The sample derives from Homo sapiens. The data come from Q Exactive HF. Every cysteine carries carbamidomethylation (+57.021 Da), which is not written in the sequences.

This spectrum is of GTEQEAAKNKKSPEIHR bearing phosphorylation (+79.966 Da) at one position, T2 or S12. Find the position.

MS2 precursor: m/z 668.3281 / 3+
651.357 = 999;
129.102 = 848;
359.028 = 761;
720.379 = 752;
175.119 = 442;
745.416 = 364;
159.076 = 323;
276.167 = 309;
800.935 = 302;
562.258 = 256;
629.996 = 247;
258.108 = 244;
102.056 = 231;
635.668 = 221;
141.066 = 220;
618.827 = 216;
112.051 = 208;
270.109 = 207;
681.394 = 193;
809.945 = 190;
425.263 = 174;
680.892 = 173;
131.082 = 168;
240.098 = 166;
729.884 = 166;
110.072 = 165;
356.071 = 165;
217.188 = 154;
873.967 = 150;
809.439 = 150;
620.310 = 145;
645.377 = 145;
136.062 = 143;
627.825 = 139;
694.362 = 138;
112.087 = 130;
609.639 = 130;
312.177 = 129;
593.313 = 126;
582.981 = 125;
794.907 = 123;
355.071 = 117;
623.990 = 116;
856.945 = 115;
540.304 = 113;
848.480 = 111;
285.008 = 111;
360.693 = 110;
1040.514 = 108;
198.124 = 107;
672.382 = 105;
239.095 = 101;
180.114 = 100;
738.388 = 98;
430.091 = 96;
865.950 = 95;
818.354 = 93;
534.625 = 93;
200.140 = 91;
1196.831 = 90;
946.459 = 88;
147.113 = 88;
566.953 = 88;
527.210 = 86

The modification is placed on S12, which gives GTEQEAAKNKKS(+79.97)PEIHR. With the modification on S12 there is a fit to b2 at 159.076, y11^2 at 694.362 and y12^2 at 729.884; with it on T2 there is not.

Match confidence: 99%
Annotation: Imm-E = 102.056 | Imm-H = 110.072 | Imm-R-NH3 = 112.087 | a2 = 131.082 | b2-H2O = 141.066 | b2 = 159.076 | y1 = 175.119 | internal-AK = 200.140 | internal-EQ-H2O = 240.098 | internal-EQ = 258.108 | b3-H2O = 270.109 | y2 = 312.177 | y6-H3PO4^2 = 360.693 | y3 = 425.263 | b5-H2O = 527.210 | b11^2 = 593.313 | b12-H3PO4^2 = 627.825 | p-H3PO4^3 = 635.668 | y11-H3PO4^2 = 645.377 | y5 = 651.357 | y12-H3PO4^2 = 680.892 | y12-H3PO4^2 M+1 = 681.394 | y11^2 = 694.362 | y6-H3PO4 = 720.379 | y12^2 = 729.884 | y13-H3PO4^2 = 745.416 | y14-H3PO4^2 = 809.439 | y14-H3PO4^2 M+1 = 809.945 | y6 = 818.354 | y7-H3PO4 = 848.480 | b16-H3PO4^2 = 865.950 | y15-H3PO4^2 = 873.967 | y7 = 946.459 | b10-NH3 = 1040.514